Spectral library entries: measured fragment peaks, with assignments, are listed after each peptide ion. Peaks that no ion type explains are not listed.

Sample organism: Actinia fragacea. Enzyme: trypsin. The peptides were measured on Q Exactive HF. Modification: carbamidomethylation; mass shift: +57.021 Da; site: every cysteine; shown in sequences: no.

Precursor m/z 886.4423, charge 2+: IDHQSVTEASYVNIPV
'136.075' '468' <immonium Y> / '200.139' '38' <NI-CO internal> / '201.086' '38' <EA internal> / '214.118' '59' <VN internal> / '215.138' '1000' <y2>
'228.133' '46' <NI internal> / '231.096' '40' <TE internal> / '304.130' '37' <ASY-H2O internal> / '322.138' '99' <ASY internal> / '464.213' '35' <SYVN internal>
'494.232' '67' <b4> / '525.743' '75' <b10-H2O(2+)> / '534.749' '47' <b10(2+)> / '607.272' '63' <b11-H2O(2+)> / '662.330' '107' <b6-H2O>
'680.330' '90' <b6> / '763.371' '42' <b7-H2O> / '779.379' '47' <b14(2+)> / '781.375' '51' <b7> / '892.410' '38' <b8-H2O>
'910.418' '72' <b8> / '981.463' '125' <b9> / '1050.483' '166' <b10-H2O> / '1068.488' '130' <b10> / '1213.541' '125' <b11-H2O>
'1231.554' '54' <b11> / '1330.614' '114' <b12> / '1389.658' '56' <y13-NH3> / '1416.669' '37' <a13> / '1444.654' '151' <b13>
'1557.742' '120' <b14>
Posterior probability: 0.99

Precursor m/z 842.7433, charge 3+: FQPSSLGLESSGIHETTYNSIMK
'101.071' '43' <immonium Q> / '102.055' '80' <immonium E> / '110.071' '50' <immonium H> / '120.080' '1000' <immonium F> / '129.102' '98' <y1-H2O>
'130.086' '46' <y1-NH3> / '136.075' '62' <immonium Y> / '147.112' '115' <y1> / '157.096' '65' <PS-CO internal> / '185.091' '73' <PS internal>
'217.081' '52' <ES internal> / '248.139' '40' <a2> / '254.112' '92' <PSS-H2O internal> / '259.107' '216' <b2-NH3> / '272.122' '79' <PSS internal>
'276.133' '455' <b2> / '278.152' '138' <y2> / '385.206' '38' <PSSL internal> / '478.267' '46' <y4> / '555.309' '40' <PSSLGL internal>
'592.310' '41' <y5> / '612.285' '49' <y10(2+)> / '751.032' '82' <y21(3+)> / '784.368' '58' <y14(2+)> / '848.891' '51' <y15(2+)>
'856.417' '49' <y7> / '905.427' '42' <y16(2+)> / '933.943' '150' <y17(2+)> / '957.465' '86' <y8> / '990.484' '55' <y18(2+)>
'1034.001' '95' <y19(2+)> / '1077.517' '88' <y20(2+)> / '1117.041' '53' <y21-H2O(2+)> / '1126.042' '385' <y21(2+)> / '1223.566' '132' <y10>
'1393.674' '38' <y12> / '1567.738' '65' <y14> / '1696.766' '40' <y15>
Posterior probability: 0.99